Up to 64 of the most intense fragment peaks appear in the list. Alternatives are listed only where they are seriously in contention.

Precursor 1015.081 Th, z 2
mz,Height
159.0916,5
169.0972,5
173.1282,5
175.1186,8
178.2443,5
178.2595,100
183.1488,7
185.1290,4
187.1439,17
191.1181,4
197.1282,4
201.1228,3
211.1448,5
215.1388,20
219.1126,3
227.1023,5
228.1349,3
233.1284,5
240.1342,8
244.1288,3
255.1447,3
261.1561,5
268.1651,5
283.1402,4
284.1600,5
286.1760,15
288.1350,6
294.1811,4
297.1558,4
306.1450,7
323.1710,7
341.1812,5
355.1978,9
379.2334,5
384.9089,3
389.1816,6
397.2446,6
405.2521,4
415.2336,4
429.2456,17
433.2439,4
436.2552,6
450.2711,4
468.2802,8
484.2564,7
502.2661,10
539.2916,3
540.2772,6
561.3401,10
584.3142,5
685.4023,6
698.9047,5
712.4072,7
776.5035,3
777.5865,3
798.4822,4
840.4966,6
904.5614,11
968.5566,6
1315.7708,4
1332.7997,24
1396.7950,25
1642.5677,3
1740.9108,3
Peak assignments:
a2	187.14
b2-18	197.13
b2	215.14
y2-17	244.13
y2	261.16
b3-18	268.17
internal PAN	283.14
b3	286.18
internal AFS-18	288.14
internal QPA	297.16
internal AFS	306.15
a4	405.25
b4-18	415.23
y4	429.25
b4	433.24
b5-18	502.27
y5-17	540.28
y6	685.40
y12(2+)	698.90
b7-18	712.41
y7	798.48
y12-64	1332.80
y12	1396.80
Proposed peptide: TLAFSIPILM(ox)QLKQPANK
Probability: 90%
Modified residues: oxidation on M10
Formula: C93H157N23O25S
Monoisotopic mass: 2028.1442 Da
Matched intensity: 40%
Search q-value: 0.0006
Protein match: Probable ATP-dependent RNA helicase DDX52 (DDX52, Q9Y2R4)
Species: Homo sapiens

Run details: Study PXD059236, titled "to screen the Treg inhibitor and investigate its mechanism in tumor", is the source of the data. The sample comes from Homo sapiens. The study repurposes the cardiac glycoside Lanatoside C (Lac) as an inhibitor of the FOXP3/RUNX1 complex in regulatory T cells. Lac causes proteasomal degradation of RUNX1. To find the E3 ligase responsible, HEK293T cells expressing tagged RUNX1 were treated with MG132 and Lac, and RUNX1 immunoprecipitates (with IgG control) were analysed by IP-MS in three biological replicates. Protein digestion was performed with trypsin. How were the spectra acquired? On Orbitrap Fusion Lumos, using HCD.